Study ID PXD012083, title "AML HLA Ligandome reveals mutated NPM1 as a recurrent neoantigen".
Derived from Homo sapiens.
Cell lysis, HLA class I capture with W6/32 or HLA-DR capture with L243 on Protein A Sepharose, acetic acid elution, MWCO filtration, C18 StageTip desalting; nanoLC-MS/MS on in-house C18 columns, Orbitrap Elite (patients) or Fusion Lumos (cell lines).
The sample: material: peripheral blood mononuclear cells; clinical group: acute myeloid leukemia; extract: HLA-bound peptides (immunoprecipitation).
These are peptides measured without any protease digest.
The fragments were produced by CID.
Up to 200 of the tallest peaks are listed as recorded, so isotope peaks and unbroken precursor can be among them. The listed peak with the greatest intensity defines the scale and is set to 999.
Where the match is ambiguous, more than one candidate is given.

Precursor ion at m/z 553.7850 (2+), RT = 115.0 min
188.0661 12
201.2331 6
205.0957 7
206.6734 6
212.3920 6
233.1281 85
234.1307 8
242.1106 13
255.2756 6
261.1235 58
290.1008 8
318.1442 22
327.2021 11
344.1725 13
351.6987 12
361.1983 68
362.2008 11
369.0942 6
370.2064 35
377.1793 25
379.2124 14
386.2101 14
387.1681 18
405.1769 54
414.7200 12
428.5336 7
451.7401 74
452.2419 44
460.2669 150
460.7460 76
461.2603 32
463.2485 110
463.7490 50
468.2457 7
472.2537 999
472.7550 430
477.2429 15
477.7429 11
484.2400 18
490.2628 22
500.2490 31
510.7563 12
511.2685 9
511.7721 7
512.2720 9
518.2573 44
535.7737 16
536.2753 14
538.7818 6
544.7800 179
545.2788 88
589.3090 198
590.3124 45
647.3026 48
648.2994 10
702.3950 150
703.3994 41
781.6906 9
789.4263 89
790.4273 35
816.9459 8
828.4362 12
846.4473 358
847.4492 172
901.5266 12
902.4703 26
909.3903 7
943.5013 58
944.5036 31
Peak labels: 205.0957 is y1 +W | 361.1983 is y2 +R | 460.2669 is y3 +V | 589.3090 is y4 +E | 702.3950 is y5 +I | 351.6987 is y5++ | 789.4263 is y6 +S | 846.4473 is y7 +G | 943.5013 is y8 +P | 472.2537 is y8++ | 261.1235 is b2 +YP | 318.1442 is b3 +G | 405.1769 is b4 +S | 518.2573 is b5 +I | 647.3026 is b6 +E | 902.4703 is b8 +VR | 451.7401 is b8++ | 344.1725 is y2-NH3 | 386.2101 is y6-H2O++ | 828.4362 is y7-H2O | 414.7200 is y7-H2O++ | 463.2485 is y8-H2O++ | 387.1681 is b4-H2O | 500.2490 is b5-H2O | 233.1281 is a2 | 377.1793 is a4 | 490.2628 is a5 | 544.7800 is p-H2O++ | 484.2400 is int. PGSIE | 234.1307 is a2 iso1 | 362.2008 is y2 iso1 | 452.2419 is b8++ iso1 | 463.7490 is y8-H2O++ iso1 | 472.7550 is y8++ iso1 | 545.2788 is p-H2O++ iso1 | 590.3124 is y4 iso1 | 703.3994 is y5 iso1 | 790.4273 is y6 iso1 | 847.4492 is y7 iso1 | 944.5036 is y8 iso1
Best hit: YPGSIEVRW
Estimated confidence: confident, 99%
Modifications: none
Elemental formula: C52H75N13O14
Monoisotopic mass: 1105.5556 Da
Precursor mass error: -0.2 ppm
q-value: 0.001
Stretches of unproven order: none